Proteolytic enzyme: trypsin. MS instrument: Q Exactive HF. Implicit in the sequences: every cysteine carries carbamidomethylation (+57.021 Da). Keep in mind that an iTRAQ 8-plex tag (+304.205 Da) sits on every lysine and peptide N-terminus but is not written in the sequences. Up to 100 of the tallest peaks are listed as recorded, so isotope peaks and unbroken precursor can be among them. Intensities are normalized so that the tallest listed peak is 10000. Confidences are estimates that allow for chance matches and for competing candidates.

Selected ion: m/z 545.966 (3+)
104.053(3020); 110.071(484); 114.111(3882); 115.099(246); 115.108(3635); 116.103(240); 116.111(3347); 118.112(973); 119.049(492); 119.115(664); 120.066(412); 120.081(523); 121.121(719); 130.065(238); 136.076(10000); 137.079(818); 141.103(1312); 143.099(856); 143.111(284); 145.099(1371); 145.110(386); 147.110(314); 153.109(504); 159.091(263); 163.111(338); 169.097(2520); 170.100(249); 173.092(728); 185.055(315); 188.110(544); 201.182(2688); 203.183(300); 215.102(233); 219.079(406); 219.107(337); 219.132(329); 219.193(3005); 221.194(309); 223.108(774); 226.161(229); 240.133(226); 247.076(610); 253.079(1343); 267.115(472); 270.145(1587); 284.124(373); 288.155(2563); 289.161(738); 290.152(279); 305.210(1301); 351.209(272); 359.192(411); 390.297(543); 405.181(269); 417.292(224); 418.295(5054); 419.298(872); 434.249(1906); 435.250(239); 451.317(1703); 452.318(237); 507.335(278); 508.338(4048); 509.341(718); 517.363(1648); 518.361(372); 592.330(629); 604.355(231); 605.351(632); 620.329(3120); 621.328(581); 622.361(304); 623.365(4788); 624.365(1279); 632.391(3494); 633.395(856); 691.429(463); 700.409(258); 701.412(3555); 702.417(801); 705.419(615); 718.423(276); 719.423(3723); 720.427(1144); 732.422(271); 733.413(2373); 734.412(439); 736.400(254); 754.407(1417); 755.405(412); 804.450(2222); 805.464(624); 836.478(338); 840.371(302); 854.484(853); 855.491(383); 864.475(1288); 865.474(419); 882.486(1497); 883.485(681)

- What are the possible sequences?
  LVDSYMDGK (confidence 99%)

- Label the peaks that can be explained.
  y1 at 451.32, y1++ at 226.16, y2 at 508.34, y3 at 623.37, y4 at 754.41, b1 at 418.30, b2 at 517.36, b3 at 632.39, b4 at 719.42, b5 at 882.49, y3-H2O at 605.35, y4-H2O at 736.40, b4-H2O at 701.41, b5-H2O at 864.48, a1 at 390.30, a4 at 691.43, a5 at 854.48, internal VD at 215.10, internal MD-CO at 219.08, internal MD at 247.08, imm M at 104.05, imm Y at 136.08, intact tag at 305.21, reporter ion at 114.11, reporter ion at 115.11, reporter ion at 116.10, reporter ion at 116.11, reporter ion at 118.11, reporter ion at 119.12, reporter ion at 121.12, imm Y iso1 at 137.08, b1 iso1 at 419.30, y1 iso1 at 452.32, y2 iso1 at 509.34, b2 iso1 at 518.36, y3 iso1 at 624.37, b3 iso1 at 633.40, b4-H2O iso1 at 702.42, b4 iso1 at 720.43, y4 iso1 at 755.41, a5 iso1 at 855.49, b5-H2O iso1 at 865.47, b5 iso1 at 883.49